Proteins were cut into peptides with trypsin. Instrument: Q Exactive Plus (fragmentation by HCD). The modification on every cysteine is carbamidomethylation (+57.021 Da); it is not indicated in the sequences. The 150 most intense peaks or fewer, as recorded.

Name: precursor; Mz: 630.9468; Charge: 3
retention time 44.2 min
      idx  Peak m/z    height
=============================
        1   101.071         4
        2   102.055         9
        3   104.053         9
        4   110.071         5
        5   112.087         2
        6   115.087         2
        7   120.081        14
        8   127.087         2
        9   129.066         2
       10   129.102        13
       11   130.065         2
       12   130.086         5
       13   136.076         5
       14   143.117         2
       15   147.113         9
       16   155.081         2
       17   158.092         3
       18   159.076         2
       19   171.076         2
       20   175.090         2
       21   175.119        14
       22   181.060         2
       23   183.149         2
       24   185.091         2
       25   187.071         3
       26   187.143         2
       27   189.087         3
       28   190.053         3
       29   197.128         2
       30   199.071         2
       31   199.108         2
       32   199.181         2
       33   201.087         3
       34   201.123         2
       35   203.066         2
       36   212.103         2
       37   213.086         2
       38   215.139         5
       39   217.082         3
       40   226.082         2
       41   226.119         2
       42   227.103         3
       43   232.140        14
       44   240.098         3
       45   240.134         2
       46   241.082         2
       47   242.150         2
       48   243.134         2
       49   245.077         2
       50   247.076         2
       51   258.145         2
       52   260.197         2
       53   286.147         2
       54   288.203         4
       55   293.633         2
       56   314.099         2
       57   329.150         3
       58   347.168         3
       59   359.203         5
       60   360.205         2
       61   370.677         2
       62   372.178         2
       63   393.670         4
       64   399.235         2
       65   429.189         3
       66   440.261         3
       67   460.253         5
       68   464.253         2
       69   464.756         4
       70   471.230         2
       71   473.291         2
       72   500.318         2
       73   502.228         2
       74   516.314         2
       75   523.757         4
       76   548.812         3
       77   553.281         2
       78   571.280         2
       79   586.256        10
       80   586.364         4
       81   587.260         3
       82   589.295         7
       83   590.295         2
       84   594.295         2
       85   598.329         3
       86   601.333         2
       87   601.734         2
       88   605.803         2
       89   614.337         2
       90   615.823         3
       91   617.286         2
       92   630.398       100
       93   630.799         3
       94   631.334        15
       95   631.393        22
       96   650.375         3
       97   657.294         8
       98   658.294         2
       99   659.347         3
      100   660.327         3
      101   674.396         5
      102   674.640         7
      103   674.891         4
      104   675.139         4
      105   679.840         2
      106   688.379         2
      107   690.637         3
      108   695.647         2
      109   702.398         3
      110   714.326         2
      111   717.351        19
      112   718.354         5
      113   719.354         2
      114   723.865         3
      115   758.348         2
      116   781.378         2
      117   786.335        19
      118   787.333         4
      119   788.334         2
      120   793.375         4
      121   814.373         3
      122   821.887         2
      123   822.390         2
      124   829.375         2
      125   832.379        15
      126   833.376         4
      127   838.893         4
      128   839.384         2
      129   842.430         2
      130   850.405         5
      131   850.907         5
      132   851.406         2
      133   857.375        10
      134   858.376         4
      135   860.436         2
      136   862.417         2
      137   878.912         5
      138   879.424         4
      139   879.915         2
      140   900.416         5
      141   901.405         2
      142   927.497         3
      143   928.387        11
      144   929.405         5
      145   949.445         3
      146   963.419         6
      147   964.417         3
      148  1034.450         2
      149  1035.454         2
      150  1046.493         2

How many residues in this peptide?
Number of residues: 18.

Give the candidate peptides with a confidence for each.
RDAQDAEAAMDGAELDGR (secure)

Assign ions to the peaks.
| m/z | ion |
|---|---|
| 101.07 | imm(Q) |
| 102.06 | imm(E) |
| 104.05 | imm(M) |
| 112.09 | imm(R-NH3) |
| 158.09 | y1-NH3 |
| 175.12 | y1 |
| 232.14 | y2 |
| 286.15 | y5-H2O 2+ |
| 293.63 | b5 2+ |
| 329.15 | b6 2+ |
| 347.17 | y3 |
| 393.67 | b7 2+ |
| 429.19 | b8 2+ |
| 460.25 | y4 |
| 471.23 | b4 |
| 571.28 | y5-H2O |
| 586.26 | b5 |
| 587.26 | b5 isotope |
| 589.30 | y5 |
| 590.30 | y5 isotope |
| 657.29 | b6 |
| 658.29 | b6 isotope |
| 660.33 | y6 |
| 717.35 | y7 |
| 718.35 | y7 isotope |
| 719.35 | y7 2nd isotope |
| 786.34 | b7 |
| 787.33 | b7 isotope |
| 788.33 | b7 2nd isotope |
| 814.37 | y8-H2O |
| 829.38 | a8 |
| 832.38 | y8 |
| 833.38 | y8 isotope |
| 857.38 | b8 |
| 858.38 | b8 isotope |
| 963.42 | y9 |
| 964.42 | y9 isotope |
| 1034.45 | y10 |
| 1035.45 | y10 isotope |

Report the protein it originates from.
Serine/arginine-rich splicing factor 8 (SRSF8, Q9BRL6), residues 66 to 83.